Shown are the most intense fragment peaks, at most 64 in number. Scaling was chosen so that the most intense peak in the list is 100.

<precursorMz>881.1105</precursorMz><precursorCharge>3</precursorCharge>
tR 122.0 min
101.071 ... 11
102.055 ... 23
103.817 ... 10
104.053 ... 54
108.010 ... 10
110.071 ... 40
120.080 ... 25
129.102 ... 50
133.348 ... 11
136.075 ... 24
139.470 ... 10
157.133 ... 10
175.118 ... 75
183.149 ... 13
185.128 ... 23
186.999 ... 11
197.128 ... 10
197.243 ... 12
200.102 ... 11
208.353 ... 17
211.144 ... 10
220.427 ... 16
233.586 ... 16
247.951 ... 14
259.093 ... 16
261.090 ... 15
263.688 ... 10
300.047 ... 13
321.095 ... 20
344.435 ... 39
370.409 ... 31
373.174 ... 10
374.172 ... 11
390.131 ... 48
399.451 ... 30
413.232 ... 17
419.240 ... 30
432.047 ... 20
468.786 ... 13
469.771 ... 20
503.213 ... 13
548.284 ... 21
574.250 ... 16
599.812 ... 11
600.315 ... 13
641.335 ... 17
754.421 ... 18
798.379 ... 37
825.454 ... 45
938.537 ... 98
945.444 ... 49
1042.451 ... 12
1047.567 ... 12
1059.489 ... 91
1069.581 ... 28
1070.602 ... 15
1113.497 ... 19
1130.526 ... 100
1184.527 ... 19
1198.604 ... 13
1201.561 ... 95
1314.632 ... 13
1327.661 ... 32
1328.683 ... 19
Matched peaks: immonium Q at 101.07, immonium E at 102.06, immonium M at 104.05, immonium F at 120.08, immonium Y at 136.08, int(AI-CO) at 157.13, y1 at 175.12, int(AI) at 185.13, int(AQ) at 200.10, int(EE) at 259.09, int(ME) at 261.09, int(LME) at 374.17, int(MEE) at 390.13, b8 2+ at 413.23, y3 at 419.24, b9 2+ at 469.77, int(LMEE) at 503.21, y4 at 548.28, b11 2+ at 599.81, b11 2+ iso1 at 600.32, b6 at 641.34, b7 at 754.42, y6 at 798.38, b8 at 825.45, b9 at 938.54, y7 at 945.44, y8-NH3 at 1042.45, y8 at 1059.49, b10 at 1069.58, y9-NH3 at 1113.50, y9 at 1130.53, y10-NH3 at 1184.53, y10 at 1201.56, y11 at 1314.63, b12 at 1327.66
Candidate peptides: {"KAQQNAIALMEEIAANFSYEMIR": 0.99}
Molecular formula: C115H185N31O36S2
Calculated mass: 2640.3040 Da
Precursor error: +2.1 ppm
Explained intensity: 69%
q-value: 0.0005
Observed mass: 2640.310 Da
Cleavage: one end was not made by the enzyme
Stretches of unproven order: K1-A6, S18-Y19, M21-I22

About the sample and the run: Conditions of this sample: material: cell-free expression reaction (PURE system); time: 16 h at 37 °C; extract: tryptic digest. The protein sample was treated with trypsin for digestion. Analysis was carried out on Q Exactive.